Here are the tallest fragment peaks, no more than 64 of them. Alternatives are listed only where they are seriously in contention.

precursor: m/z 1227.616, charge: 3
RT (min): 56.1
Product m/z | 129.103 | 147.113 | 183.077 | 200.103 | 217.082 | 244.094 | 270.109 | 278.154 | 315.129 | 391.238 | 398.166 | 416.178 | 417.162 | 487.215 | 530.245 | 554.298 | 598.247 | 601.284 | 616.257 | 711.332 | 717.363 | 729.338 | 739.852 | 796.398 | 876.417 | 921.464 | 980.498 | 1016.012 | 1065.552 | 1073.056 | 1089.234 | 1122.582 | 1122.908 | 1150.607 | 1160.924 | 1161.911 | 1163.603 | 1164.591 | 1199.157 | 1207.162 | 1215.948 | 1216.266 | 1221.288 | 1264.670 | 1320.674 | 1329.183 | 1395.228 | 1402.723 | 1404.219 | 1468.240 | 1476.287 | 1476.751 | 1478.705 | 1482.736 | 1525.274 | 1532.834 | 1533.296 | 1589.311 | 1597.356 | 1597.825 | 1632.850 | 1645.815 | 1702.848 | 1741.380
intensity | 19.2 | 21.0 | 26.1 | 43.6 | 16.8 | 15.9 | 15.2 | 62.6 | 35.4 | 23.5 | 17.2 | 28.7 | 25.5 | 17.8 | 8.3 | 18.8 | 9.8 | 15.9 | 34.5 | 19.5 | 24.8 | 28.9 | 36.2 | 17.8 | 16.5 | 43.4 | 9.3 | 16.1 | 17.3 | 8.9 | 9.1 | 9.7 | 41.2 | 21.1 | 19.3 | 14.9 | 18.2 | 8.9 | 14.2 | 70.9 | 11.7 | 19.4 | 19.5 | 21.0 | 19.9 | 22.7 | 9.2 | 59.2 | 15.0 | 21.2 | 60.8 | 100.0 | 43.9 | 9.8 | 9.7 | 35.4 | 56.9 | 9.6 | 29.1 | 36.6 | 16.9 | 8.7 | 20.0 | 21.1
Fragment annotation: 147.113 [y1]; 278.154 [y2]; 391.238 [y3]; 554.298 [y4]; 717.363 [y5]; 921.464 [y7]; 1163.603 [y9]; 711.332 [y11++]; 1478.705 [y12]; 739.852 [y12++]; 796.398 [y13++]; 1016.012 [y18++]; 1150.607 [y20++]; 1207.162 [y21++]; 1264.670 [y22++]; 1329.183 [y23++]; 1402.723 [y24++]; 1632.850 [y28++]; 1122.582 [y29+++]; 1160.924 [y30+++]; 200.103 [b2]; 315.129 [b3]; 416.178 [b4]; 487.215 [b5]; 616.257 [b6]; 729.338 [b7]; 876.417 [b8]; 129.103 [y1-H2O]; 1320.674 [y23-NH3++]; 183.077 [b2-NH3]; 398.166 [b4-H2O]; 598.247 [b6-H2O]; 1221.288 [precursor-H2O+++]; 217.082 [internal-DT]; 244.094 [internal-QD]; 417.162 [internal-DTAE]; 1122.908 [y29+++ iso1]
Potential peptides:
1. AQDTAELFFEDIRLPASALLGEENKGFYYIMK isolated at M+1 [highly likely, 90%]
Backbone bonds with an ion: 22 of 31
Source protein: Long-chain specific acyl-CoA dehydrogenase, mitochondrial (ACADL, P28330)
Protein positions: 255-286
Species: Homo sapiens
Observed mass: 3679.826 Da (M+1 peak)
Order not shown by the fragments: A1-Q2, R13-L14, P15-L19, N24-K25, G26-F27

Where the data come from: The biological material was derived from Homo sapiens. Protease: trypsin. These are HCD spectra.